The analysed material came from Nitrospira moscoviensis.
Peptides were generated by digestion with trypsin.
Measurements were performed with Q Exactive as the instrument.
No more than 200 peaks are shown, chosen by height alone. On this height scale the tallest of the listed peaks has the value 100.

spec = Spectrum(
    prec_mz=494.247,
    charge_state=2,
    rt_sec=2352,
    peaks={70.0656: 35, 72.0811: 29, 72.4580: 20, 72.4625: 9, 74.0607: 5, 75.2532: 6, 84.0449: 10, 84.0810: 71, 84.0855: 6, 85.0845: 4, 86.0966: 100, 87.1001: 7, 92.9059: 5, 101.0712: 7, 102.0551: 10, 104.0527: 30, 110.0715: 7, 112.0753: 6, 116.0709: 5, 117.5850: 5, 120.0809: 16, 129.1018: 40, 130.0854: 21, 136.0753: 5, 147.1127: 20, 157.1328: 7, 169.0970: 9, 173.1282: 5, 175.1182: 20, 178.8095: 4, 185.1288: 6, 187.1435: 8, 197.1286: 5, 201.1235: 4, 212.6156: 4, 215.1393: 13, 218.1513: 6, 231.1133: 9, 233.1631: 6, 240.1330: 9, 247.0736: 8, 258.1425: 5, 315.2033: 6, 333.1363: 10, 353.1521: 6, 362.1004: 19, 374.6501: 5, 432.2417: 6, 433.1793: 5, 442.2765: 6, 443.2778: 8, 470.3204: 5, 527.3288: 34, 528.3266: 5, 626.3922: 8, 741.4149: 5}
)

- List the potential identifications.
  * MDDVPALAR (95%)

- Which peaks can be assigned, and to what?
  - imm L/I, 86.0966
- imm P, 70.0656
- y5, 527.3288
- imm M, 104.0527
- imm V, 72.0811
- y1, 175.1182
- b3, 362.1004
- internal PA, 169.0970
- y6, 626.3922
- b2, 247.0736
- imm L/I 13C, 87.1001
- internal AL-CO, 157.1328
- internal AL, 185.1288
- y7, 741.4149
- internal VP, 197.1286

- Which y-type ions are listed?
  y1, y5, y6 and y7.